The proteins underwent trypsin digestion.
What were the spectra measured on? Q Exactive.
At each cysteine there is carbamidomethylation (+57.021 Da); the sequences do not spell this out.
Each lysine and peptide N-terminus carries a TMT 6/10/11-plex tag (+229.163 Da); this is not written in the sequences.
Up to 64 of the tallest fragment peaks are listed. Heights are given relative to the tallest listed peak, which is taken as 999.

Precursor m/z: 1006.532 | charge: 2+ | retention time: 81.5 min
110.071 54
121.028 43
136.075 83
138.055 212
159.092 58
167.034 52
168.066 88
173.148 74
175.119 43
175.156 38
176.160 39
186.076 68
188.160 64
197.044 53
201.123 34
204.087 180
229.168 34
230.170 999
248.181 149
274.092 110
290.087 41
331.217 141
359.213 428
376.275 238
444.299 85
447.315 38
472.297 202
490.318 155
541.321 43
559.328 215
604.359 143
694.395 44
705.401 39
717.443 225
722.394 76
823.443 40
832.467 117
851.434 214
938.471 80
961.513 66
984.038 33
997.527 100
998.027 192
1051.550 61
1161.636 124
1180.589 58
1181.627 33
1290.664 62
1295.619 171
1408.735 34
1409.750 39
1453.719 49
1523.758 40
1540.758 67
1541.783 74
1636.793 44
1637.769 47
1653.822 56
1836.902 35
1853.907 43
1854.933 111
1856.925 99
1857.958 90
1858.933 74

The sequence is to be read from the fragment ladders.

For the precursor at m/z 1006.532 in charge state 2+, the neutral mass is 2011.049 Da.

y series, read from the C-terminus, starting from water plus a proton (19.018):
y1 376.275: +357.257 = K(+229.16)
y2 490.318: +114.043 = N
y3 604.359: +114.041 = N
y4 717.443: +113.084 = L/I
y5 832.467: +115.024 = D
y6 961.513: +129.046 = E
y8 1161.636: +200.123 = perhaps L/I + S, or T + V (order unknown)
y9 1290.664: +129.028 = E
y10 1453.719: +163.055 = Y
y11 1540.758: +87.039 = S
From the final y ion to the whole peptide (MH+): 471.30 = perhaps E + L/I, after taking off the terminal +229.16 (order unknown)

The b series is read from the N-terminus and starts from a proton (1.007):
b1 359.213: +358.206 = E with the terminal +229.16
b2 472.297: +113.084 = L/I
b3 559.328: +87.031 = S
b4 722.394: +163.066 = Y
b5 851.434: +129.040 = E
b6 938.471: +87.037 = S
b7 1051.550: +113.079 = L/I
b8 1180.589: +129.039 = E
b9 1295.619: +115.030 = D
b(n) 1636.793: +341.174 = a gap that this step does not resolve
Subtracting water and the last b ion from MH+: 357.25 = K(+229.16)

Record: peptide ELSYESLEDLNNK, matched; mass 2011.052 Da, calculated. The ladders do not distinguish L from I.

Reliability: very high
Peak annotations:
136.075,immonium Y
201.123,internal LS
230.170,intact tag
331.217,a1
359.213,b1
376.275,y1
444.299,a2
472.297,b2
490.318,y2
541.321,b3-H2O
559.328,b3
604.359,y3
694.395,a4
717.443,y4
722.394,b4
823.443,a5
832.467,y5
851.434,b5
938.471,b6
961.513,y6
997.527,precursor-H2O^2+
998.027,precursor-NH3^2+
1051.550,b7
1161.636,y8
1180.589,b8
1290.664,y9
1295.619,b9
1453.719,y10
1523.758,y11-NH3
1540.758,y11
1636.793,b12